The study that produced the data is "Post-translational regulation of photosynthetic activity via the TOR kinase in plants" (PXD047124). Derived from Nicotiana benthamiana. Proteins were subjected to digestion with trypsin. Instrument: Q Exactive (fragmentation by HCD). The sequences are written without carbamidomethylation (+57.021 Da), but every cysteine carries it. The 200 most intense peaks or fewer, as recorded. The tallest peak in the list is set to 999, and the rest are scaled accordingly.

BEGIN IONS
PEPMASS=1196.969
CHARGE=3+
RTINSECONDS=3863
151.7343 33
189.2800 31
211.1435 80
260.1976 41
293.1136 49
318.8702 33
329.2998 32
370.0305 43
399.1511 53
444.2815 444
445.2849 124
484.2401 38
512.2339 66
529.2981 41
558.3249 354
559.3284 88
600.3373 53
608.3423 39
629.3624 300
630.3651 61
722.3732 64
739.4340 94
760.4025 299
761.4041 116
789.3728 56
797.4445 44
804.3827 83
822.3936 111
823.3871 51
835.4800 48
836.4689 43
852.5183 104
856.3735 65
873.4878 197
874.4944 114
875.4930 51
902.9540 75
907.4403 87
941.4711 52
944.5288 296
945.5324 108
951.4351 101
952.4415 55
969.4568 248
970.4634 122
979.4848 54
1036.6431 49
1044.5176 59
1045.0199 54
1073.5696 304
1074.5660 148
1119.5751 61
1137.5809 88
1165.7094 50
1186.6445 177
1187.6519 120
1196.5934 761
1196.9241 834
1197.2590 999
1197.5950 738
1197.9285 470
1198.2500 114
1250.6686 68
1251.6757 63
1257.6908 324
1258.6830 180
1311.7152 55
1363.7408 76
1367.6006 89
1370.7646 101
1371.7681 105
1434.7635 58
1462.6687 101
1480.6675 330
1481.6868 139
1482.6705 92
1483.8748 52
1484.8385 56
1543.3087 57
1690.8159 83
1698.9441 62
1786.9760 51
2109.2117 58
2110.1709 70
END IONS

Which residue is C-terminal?
Residue: lysine (K).

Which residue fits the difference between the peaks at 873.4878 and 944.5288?
The two peaks differ by 71.0410; this matches alanine (A), residue mass 71.0371.

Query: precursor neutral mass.
By the relation M = (m/z − 1.00728) × 3, M is 3587.885 Da.

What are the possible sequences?
  ELLSSYEFPGDEIPIISGSALLALEALMANPSIK - 0.99

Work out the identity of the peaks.
m/z 211.1435: int IP
m/z 260.1976: y2
m/z 293.1136: int YE
m/z 399.1511: int PGDE
m/z 444.2815: y4
m/z 445.2849: y4 M+1
m/z 512.2339: int PGDEI
m/z 558.3249: y5
m/z 559.3284: y5 M+1
m/z 629.3624: y6
m/z 630.3651: y6 M+1
m/z 760.4025: y7
m/z 761.4041: y7 M+1
m/z 804.3827: b7-H2O
m/z 822.3936: b7
m/z 873.4878: y8
m/z 874.4944: y8 M+1
m/z 875.4930: y8 M+2
m/z 944.5288: y9
m/z 945.5324: y9 M+1
m/z 951.4351: b8-H2O
m/z 952.4415: b8-H2O M+1
m/z 969.4568: b8
m/z 970.4634: b8 M+1
m/z 1073.5696: y10
m/z 1074.5660: y10 M+1
m/z 1186.6445: y11
m/z 1187.6519: y11 M+1
m/z 1257.6908: y12
m/z 1367.6006: b12
m/z 1370.7646: y13
m/z 1371.7681: y13 M+1
m/z 1462.6687: b13-H2O
m/z 1480.6675: b13
m/z 1483.8748: y14
m/z 1690.8159: b15
m/z 1698.9441: y17
m/z 2109.2117: y21